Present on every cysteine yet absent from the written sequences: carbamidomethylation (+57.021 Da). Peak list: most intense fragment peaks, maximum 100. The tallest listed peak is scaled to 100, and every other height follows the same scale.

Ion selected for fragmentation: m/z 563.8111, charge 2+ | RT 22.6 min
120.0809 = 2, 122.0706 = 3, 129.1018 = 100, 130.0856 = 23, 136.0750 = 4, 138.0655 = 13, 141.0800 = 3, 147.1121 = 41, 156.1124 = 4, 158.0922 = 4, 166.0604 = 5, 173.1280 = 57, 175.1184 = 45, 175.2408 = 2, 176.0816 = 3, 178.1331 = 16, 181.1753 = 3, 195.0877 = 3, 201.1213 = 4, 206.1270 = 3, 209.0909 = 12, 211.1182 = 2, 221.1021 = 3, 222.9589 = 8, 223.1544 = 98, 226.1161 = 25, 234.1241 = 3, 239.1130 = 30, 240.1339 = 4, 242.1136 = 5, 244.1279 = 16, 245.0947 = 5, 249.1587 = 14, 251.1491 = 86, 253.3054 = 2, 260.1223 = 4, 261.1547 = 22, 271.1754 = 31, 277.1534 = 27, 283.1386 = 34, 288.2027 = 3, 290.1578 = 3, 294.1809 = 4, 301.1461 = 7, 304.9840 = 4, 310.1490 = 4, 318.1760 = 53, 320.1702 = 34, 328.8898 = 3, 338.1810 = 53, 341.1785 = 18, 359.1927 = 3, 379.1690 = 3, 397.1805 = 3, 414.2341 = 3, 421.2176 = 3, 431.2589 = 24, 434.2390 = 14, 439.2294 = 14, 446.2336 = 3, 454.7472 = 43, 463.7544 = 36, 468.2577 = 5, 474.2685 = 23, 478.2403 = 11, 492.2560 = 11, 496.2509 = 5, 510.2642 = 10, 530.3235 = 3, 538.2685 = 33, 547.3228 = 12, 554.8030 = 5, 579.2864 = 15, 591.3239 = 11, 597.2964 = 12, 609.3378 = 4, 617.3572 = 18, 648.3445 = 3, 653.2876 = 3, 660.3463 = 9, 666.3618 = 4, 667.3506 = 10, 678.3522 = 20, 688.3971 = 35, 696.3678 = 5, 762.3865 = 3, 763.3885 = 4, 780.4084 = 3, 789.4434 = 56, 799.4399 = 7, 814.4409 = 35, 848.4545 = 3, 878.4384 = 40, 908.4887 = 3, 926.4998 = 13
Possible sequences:
  SLHTASVIGNK: secure
Mods: none; Explained intensity: 64%; Cleavages seen: 9 of 10; Source protein: Host cell factor 2 (Hcfc2, Q9D968); Location: 246-256; Taxon: Mus musculus
Interpreted peaks: y1 = 147.1121; y2 = 261.1547; y3 = 318.1760; y4 = 431.2589; y5 = 530.3235; y6 = 617.3572; y7 = 688.3971; y8 = 789.4434; y9 = 926.4998; y9^2 = 463.7544; b2 = 201.1213; b3 = 338.1810; b4 = 439.2294; b5 = 510.2642; b6 = 597.2964; b7 = 696.3678; y1-18 = 129.1018; y1-17 = 130.0856; y2-17 = 244.1279; y3-17 = 301.1461; y4-17 = 414.2341; y9-18 = 908.4887; y9-18^2 = 454.7472; b3-18 = 320.1702; b4-18 = 421.2176; b5-18 = 492.2560; b6-18 = 579.2864; b7-18 = 678.3522; b9-18 = 848.4545; a2 = 173.1280; prec-18^2 = 554.8030; int(HT-28) = 211.1182; int(HT-18) = 221.1021; int(LH-28) = 223.1544; int(HT) = 239.1130; int(TAS-18) = 242.1136; int(LH) = 251.1491; int(TAS) = 260.1223; int(HTA) = 310.1490; int(TASV) = 359.1927; int(HTAS) = 397.1805

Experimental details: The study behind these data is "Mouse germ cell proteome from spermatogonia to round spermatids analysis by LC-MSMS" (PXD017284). This sample is of Mus musculus origin. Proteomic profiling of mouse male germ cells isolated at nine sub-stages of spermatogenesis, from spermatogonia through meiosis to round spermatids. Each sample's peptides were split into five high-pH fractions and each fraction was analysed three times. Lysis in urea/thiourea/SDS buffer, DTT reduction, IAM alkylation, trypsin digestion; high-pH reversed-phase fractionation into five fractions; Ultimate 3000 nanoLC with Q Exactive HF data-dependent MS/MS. Recorded for this sample: material: male germ cells; fraction: fraction 4. The proteins had been digested by trypsin. Spectra from Q Exactive HF, fragmentation method HCD.